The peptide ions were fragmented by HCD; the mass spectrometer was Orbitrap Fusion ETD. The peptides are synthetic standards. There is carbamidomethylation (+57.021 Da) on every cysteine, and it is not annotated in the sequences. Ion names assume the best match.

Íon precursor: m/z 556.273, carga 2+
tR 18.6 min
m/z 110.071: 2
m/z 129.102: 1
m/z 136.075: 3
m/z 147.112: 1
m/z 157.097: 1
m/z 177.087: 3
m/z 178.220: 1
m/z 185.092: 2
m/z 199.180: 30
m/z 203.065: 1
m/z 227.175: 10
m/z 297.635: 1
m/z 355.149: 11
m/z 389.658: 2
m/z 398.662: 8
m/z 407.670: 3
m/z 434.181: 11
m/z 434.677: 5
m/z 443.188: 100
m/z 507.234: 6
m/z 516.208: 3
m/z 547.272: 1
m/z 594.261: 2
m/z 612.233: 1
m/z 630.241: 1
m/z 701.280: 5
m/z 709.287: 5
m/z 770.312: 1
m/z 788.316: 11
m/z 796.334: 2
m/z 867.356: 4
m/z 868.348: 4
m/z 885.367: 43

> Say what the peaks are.
110.071 = imm(H) | 157.097 = int(PS-CO) | 177.087 = y2 | 185.092 = int(PS) | 199.180 = a2 | 203.065 = int(SD) | 227.175 = b2 | 434.181 = y9-H2O 2+ | 434.677 = y9-NH3 2+ | 443.188 = y9 2+ | 507.234 = int(PSANH) | 516.208 = y5 | 594.261 = int(PSANHS) | 612.233 = y6-H2O | 630.241 = y6 | 701.280 = y7 | 788.316 = y8 | 867.356 = y9-H2O | 868.348 = y9-NH3 | 885.367 = y9

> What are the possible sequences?
LLPSANHSDSA (confident)

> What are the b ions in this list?
b2.

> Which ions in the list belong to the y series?
y2, y5, y6, y7, y8 and y9.